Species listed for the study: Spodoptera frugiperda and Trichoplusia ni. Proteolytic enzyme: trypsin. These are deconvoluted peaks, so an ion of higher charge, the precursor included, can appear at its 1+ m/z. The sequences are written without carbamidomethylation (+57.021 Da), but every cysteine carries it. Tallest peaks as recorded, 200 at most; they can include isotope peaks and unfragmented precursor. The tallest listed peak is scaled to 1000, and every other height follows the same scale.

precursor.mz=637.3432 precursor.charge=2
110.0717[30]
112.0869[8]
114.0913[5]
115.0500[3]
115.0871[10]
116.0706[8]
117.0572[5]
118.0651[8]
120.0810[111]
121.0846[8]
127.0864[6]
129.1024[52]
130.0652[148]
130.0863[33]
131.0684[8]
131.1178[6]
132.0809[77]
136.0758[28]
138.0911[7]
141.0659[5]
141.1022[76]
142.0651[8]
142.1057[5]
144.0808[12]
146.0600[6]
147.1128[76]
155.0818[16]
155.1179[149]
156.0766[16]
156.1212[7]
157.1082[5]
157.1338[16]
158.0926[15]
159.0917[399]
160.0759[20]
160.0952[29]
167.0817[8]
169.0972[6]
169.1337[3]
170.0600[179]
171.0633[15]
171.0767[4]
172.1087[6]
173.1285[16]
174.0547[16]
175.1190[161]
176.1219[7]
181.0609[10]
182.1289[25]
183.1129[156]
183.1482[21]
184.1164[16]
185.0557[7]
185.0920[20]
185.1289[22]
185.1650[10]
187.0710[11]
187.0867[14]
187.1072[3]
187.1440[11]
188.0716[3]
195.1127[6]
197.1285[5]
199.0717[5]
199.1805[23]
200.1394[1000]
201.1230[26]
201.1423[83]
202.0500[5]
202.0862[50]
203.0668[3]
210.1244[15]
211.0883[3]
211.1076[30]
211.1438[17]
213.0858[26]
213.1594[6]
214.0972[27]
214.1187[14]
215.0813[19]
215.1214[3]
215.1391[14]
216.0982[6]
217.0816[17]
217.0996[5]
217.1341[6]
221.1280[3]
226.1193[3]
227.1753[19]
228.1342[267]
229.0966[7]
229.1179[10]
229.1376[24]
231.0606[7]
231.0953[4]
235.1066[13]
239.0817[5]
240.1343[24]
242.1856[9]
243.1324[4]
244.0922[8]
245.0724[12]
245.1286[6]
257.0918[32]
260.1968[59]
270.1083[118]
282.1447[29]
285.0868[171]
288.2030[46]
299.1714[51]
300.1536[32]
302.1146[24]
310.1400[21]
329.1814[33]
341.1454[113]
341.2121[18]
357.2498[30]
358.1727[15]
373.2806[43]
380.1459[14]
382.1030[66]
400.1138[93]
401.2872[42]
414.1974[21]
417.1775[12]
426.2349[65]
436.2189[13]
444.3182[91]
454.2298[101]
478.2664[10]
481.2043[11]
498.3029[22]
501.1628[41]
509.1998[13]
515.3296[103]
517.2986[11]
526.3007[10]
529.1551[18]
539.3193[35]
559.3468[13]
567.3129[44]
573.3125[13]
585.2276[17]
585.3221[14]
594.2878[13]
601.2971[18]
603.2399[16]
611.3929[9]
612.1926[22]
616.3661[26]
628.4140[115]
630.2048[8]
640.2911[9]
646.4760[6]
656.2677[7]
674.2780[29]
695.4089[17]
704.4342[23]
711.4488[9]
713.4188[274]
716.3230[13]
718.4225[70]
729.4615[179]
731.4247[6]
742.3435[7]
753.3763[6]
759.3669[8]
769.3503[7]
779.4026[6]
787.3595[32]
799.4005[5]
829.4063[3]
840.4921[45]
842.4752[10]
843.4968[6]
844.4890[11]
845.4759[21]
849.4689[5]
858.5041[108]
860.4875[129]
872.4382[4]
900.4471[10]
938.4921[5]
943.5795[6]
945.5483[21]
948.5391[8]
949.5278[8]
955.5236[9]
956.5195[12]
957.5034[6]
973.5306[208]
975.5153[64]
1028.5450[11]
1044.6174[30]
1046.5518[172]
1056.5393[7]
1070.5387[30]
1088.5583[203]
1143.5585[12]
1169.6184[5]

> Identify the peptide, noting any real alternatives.
1. NIADFPGDALLK 99%

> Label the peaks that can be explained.
- 147.1128: y1+
- 260.1968: y2+
- 373.2806: y3+
- 444.3182: y4+
- 559.3468: y5+
- 616.3661: y6+
- 713.4188: y7+
- 860.4875: y8+
- 975.5153: y9+
- 1046.5518: y10+
- 228.1342: b2+
- 299.1714: b3+
- 414.1974: b4+
- 129.1024: y1-H2O+
- 130.0863: y1-NH3+
- 242.1856: y2-H2O+
- 695.4089: y7-H2O+
- 842.4752: y8-H2O+
- 957.5034: y9-H2O+
- 1028.5450: y10-H2O+
- 210.1244: b2-H2O+
- 211.1076: b2-NH3+
- 282.1447: b3-NH3+
- 200.1394: a2+
- 244.0922: internal GDA
- 270.1083: internal PGD
- 300.1536: internal IAD
- 341.1454: internal PGDA
- 417.1775: internal DFPG
- 454.2298: internal PGDAL
- 567.3129: internal PGDALL
- 120.0810: immonium F
- 121.0846: immonium F iso1
- 201.1423: a2+ iso1
- 229.1376: b2+ iso1

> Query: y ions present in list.
y1, y2, y3, y4, y5, y6, y7, y8, y9 and y10.

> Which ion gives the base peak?
At m/z 200.1394 the ion is a2+, which denotes the first 2 residues (NI), charge 1+, minus CO.

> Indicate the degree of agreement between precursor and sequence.
m/z calculated: 637.3430. Resulting error: +0.3 ppm.

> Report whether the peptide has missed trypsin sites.
No, none.